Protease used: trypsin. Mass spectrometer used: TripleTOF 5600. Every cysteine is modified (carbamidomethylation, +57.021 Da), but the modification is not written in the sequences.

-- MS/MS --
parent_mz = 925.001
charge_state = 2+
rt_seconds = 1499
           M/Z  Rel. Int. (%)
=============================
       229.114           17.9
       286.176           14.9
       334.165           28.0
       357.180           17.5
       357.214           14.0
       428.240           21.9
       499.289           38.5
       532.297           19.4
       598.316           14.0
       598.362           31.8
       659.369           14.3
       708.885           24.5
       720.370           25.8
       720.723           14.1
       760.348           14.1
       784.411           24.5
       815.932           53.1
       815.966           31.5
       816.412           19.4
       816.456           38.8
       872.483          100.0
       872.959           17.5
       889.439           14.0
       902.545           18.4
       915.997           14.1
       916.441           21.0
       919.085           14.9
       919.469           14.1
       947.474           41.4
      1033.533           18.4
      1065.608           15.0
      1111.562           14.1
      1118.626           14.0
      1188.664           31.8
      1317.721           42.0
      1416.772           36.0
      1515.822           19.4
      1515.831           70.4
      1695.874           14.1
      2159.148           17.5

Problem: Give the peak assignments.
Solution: 286.176 b3 | 334.165 y3 | 357.180 int. AAVD | 357.214 b4 | 499.289 b6 | 532.297 y5 | 598.362 b7 | 659.369 b13²⁺ | 708.885 b14²⁺ | 784.411 b9 | 815.932 b16²⁺ | 872.483 b17²⁺ | 915.997 precursor-H2O²⁺ | 947.474 b10 | 1118.626 y10-H2O | 1188.664 b12 | 1317.721 b13 | 1416.772 b14 | 1515.831 b15

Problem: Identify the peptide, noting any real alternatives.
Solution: TAIAAAVDAYKLEVVDLS (almost certain, 99%)

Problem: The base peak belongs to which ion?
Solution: m/z 872.483: b17²⁺, the first 17 residues (TAIAAAVDAYKLEVVDL), charge 2+.

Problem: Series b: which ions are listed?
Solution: b3, b4, b6, b7, b9, b10, b12, b13, b14, b15, b16 and b17.

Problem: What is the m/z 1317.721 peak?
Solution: Peak at m/z 1317.721, assigned b13: the first 13 residues (TAIAAAVDAYKLE), charge 1+.

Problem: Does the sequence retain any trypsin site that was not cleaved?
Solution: Uncut after K11; total 1.